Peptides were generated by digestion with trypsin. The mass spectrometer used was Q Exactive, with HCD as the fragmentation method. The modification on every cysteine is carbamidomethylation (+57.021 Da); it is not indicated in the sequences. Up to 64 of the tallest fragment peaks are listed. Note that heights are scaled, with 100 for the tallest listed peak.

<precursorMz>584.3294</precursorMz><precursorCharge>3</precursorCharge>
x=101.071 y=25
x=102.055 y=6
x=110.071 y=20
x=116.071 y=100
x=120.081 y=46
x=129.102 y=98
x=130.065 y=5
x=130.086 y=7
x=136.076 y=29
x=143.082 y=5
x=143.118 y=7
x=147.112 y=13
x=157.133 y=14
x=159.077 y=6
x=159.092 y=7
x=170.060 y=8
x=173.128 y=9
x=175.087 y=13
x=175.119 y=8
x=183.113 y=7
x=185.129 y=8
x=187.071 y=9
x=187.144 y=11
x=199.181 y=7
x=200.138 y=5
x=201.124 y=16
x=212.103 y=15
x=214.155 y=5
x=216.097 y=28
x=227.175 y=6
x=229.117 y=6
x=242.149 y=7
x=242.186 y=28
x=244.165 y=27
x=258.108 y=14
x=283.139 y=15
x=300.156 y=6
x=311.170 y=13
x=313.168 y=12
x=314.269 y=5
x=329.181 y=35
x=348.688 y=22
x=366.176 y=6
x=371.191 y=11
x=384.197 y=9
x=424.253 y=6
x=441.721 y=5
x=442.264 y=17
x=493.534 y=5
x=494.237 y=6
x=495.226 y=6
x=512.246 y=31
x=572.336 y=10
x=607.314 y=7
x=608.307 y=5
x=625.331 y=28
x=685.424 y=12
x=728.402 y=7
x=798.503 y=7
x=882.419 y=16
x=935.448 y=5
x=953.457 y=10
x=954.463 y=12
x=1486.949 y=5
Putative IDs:
  PNATQLAADAILSQLKP [99%]
PTMs: none; Formula: C77H131N21O25; Theoretical neutral mass: 1749.9625 Da; Error: +2.2 ppm; Cleavages seen: 10 of 16; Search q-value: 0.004; Measured neutral mass: 1749.966 Da
Fragment annotation: 101.071 [immonium Q], 116.071 [y1], 212.103 [b2], 244.165 [y2], 258.108 [internal AAD], 283.139 [b3], 300.156 [internal DAI], 311.170 [internal LSQ-H2O], 329.181 [internal LSQ], 366.176 [b4-H2O], 371.191 [internal LAAD], 442.264 [internal ILSQ], 494.237 [b5-H2O], 495.226 [b5-NH3], 512.246 [b5], 572.336 [y5], 607.314 [b6-H2O], 608.307 [b6-NH3], 625.331 [b6], 685.424 [y6], 798.503 [y7], 882.419 [b9], 935.448 [b10-H2O], 953.457 [b10], 954.463 [b10 13C]